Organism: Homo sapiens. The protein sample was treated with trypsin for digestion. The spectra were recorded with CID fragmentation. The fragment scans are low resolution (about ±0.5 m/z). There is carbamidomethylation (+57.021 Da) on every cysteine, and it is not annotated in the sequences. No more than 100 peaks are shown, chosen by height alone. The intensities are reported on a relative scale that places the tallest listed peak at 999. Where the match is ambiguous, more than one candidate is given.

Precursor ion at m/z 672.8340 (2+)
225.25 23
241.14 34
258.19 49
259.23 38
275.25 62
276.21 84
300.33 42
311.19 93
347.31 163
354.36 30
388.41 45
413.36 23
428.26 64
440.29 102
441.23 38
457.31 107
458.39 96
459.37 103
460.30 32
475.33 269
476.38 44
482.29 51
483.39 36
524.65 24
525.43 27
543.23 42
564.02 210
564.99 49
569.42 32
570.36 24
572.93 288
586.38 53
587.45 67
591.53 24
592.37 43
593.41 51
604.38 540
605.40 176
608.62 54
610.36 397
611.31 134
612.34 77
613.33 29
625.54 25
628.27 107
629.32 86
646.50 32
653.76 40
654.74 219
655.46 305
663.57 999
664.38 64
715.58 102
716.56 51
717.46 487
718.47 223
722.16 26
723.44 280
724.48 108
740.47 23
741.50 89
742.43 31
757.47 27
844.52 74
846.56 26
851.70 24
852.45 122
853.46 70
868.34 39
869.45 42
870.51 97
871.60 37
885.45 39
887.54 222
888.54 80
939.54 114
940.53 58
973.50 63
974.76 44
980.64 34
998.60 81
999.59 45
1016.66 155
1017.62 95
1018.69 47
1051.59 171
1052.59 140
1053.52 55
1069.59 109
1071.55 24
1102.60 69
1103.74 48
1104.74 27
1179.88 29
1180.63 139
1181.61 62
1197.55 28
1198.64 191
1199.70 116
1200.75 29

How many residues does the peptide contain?
11 amino acid residues.

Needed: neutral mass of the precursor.
Evaluating 2 × (m/z − 1.00728) gives 1343.653 Da.

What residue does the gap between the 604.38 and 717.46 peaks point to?
A gap of 113.08 fits leucine or isoleucine (L/I), residue mass 113.08.

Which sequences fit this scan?
QLEEQLEQEAK - high, 85%; alternatively QLEEQLEQAEK - very low, 15%
The peaks leave doubt about the order of one residue pair.

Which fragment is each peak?
225.25: b2-NH3+, 347.31: y3+, 457.31: y4-H2O+, 475.33: y4+, 476.38: y4+ iso1, 482.29: b4-H2O+, 586.38: y5-H2O+, 604.38: y5+, 605.40: y5+ iso1, 610.36: b5-H2O+, 628.27: b5+, 663.57: prec-H2O++, 717.46: y6+, 718.47: y6+ iso1, 723.44: b6-H2O+, 724.48: b6-H2O+ iso1, 741.50: b6+, 742.43: b6+ iso1, 852.45: b7-H2O+, 870.51: b7+, 871.60: b7+ iso1, 998.60: b8+, 999.59: b8+ iso1, 1180.63: b10-H2O+, 1198.64: b10+, 1199.70: b10+ iso1

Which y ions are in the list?
y3, y4, y5 and y6.